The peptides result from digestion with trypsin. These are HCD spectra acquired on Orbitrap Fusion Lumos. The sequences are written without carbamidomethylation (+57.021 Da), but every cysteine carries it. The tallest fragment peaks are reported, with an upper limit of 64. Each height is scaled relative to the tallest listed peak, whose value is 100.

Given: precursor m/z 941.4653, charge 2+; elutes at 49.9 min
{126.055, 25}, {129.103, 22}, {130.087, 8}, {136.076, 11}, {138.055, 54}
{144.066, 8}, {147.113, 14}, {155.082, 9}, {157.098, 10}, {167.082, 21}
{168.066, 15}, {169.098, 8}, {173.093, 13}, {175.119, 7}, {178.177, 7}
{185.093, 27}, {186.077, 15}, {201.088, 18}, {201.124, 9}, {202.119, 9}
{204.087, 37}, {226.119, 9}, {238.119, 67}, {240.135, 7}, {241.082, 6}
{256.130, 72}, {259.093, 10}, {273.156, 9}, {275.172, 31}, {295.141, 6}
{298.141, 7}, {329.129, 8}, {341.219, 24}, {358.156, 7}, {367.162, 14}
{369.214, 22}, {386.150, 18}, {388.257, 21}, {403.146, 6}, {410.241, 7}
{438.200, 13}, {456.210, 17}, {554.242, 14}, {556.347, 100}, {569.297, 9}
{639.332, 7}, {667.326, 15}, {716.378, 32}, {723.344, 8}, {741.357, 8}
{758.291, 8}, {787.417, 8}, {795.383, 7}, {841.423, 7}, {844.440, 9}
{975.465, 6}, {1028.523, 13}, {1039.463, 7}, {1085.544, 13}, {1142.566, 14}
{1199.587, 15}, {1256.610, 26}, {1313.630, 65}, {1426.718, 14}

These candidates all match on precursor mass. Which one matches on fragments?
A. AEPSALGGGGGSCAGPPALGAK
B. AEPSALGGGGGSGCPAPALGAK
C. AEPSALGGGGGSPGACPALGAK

The answer is C.

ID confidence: 99%
Interpreted peaks: 129.103: y1-H2O, 130.087: y1-NH3, 147.113: y1, 155.082: internal PG, 157.098: internal PS-CO, 167.082: internal PS-H2O, 169.098: internal PA, 173.093: a2, 185.093: internal PS, 201.088: b2, 201.124: y2-NH3, 226.119: internal PGA, 238.119: internal PSA-H2O, 256.130: internal PSA, 275.172: y3, 298.141: b3, 329.129: internal ACP, 367.162: b4-H2O, 369.214: internal PSAL, 386.150: internal PGAC, 388.257: y4, 410.241: internal PALGA, 438.200: b5-H2O, 456.210: b5, 554.242: internal PGACPA, 556.347: y6, 569.297: b6, 716.378: y7, 787.417: y8, 841.423: y20^2, 844.440: y9, 1028.523: y11, 1085.544: y12, 1142.566: y13, 1199.587: y14, 1256.610: y15, 1313.630: y16, 1426.718: y17